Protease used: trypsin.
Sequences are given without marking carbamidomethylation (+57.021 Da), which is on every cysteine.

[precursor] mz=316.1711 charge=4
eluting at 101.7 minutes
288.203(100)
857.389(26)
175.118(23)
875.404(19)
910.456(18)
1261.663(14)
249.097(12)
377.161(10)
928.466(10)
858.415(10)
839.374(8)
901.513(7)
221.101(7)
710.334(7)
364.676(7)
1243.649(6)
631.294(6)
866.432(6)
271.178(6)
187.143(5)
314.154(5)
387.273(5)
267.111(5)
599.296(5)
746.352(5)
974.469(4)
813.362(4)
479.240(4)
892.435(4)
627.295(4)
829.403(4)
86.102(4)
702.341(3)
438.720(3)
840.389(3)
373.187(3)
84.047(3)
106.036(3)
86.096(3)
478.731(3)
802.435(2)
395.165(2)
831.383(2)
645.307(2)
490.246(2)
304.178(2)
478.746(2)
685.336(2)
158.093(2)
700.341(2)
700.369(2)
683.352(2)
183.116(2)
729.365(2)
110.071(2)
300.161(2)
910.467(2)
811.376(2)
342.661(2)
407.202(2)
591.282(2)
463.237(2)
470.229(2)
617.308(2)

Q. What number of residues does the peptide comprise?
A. 10 residues long.

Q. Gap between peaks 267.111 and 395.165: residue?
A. Between the peaks lies a gap of 128.054, matching glutamine (Q), for which the residue mass is 128.059.

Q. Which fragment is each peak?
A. 175.118 = y1, 288.203 = y2, 387.273 = y3, 267.111 = b2, 395.165 = b3, 645.307 = b5, 746.352 = b6, 875.404 = b7, 974.469 = b8, 158.093 = y1-NH3, 271.178 = y2-NH3, 249.097 = b2-H2O, 377.161 = b3-H2O, 490.246 = b4-H2O, 627.295 = b5-H2O, 314.154 = b5-H2O²⁺, 364.676 = b6-H2O²⁺, 857.389 = b7-H2O, 478.731 = b8-H2O²⁺, 1261.663 = parent, 86.096 = imm. L/I, 110.071 = imm. H

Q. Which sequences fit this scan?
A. EHQIHTEVLR - 99%

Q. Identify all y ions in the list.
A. y1, y2 and y3.

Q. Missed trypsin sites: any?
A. No.